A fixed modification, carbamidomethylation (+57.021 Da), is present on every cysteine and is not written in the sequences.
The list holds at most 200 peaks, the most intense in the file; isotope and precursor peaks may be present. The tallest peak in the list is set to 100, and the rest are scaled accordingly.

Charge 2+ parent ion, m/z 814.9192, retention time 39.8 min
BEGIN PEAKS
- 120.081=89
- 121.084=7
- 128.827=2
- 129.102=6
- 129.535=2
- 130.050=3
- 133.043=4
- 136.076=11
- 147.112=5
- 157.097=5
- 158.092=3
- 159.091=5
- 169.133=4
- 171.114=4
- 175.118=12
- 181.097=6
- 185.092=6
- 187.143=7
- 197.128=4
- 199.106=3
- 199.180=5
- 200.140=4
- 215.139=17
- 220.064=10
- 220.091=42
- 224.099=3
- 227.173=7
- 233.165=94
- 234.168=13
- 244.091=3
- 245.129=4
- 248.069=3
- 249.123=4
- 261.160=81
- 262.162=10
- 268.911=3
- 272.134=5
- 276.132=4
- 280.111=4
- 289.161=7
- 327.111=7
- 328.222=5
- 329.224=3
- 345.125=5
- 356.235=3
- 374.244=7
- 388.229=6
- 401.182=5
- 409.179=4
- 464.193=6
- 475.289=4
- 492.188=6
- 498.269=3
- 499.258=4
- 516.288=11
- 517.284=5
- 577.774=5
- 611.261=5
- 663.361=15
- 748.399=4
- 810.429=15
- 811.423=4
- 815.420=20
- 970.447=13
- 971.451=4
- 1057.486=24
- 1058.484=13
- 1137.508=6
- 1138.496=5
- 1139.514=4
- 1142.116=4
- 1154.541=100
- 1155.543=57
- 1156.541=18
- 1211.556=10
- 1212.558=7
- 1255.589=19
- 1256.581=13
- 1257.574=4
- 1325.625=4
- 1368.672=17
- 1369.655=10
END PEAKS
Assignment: FLLTPSCFFQVNR
Chance of being right: 99%
Chemical formula: C76H113N19O19S; Calculated monoisotopic mass: 1627.8181 Da; Error: +3.5 ppm; Bonds covered: 11 of 12; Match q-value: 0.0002; Source protein: RNA (Uracil-5-)methyltransferase, putative (PF3D7_1133800, Q8II27); Protein's organism: Plasmodium falciparum; Order not shown by the fragments: F1-L2
Assigned peaks: y(9) at 1154.541 | a(2) at 233.165 | immonium F at 120.081 | b(2) at 261.160 | y(9) isotope at 1155.543 | y(8) at 1057.486 | y(10) at 1255.589 | y(9) 2nd isotope at 1156.541 | int LT at 215.139 | y(11) at 1368.672 | y(6) at 810.429 | y(5) at 663.361 | y(7) at 970.447 | y(8) isotope at 1058.484 | a(2) isotope at 234.168 | y(1) at 175.118 | y(4) at 516.288 | b(2) isotope at 262.162 | int PSC-H2O at 327.111 | int LT-CO at 187.143 | y(2) at 289.161 | int LL at 227.173 | immonium F isotope at 121.084 | b(3) at 374.244 | y(9)-NH3 at 1137.508 | int TP-H2O at 181.097 | int PSCF at 492.188 | y(3) at 388.229 | int PS at 185.092 | int PS-CO at 157.097 | y(9)++ at 577.774 | int PSC at 345.125 | int LL-CO at 199.180 | int LLT at 328.222 | y(2)-NH3 at 272.134 | b(4) at 475.289 | immonium C(cam) at 133.043 | int LT-H2O at 197.128 | y(7) isotope at 971.451 | y(4)-NH3 at 499.258 | int TP-CO at 171.114 | int FQ at 276.132 | b(3)-H2O at 356.235 | y(1)-NH3 at 158.092 | int SC at 248.069 | int TP at 199.106

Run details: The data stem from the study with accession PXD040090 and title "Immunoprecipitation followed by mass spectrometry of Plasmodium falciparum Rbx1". Origin (species): Plasmodium falciparum 3D7. Experimental condition: genotype: episomal PfRbx1-myc expression; treatment: Myc-Trap immunoprecipitation; extract: anti-Myc immunoprecipitate eluate. Proteolytic enzyme: trypsin. Peptides were fragmented with HCD and the spectra were recorded on Q Exactive HF.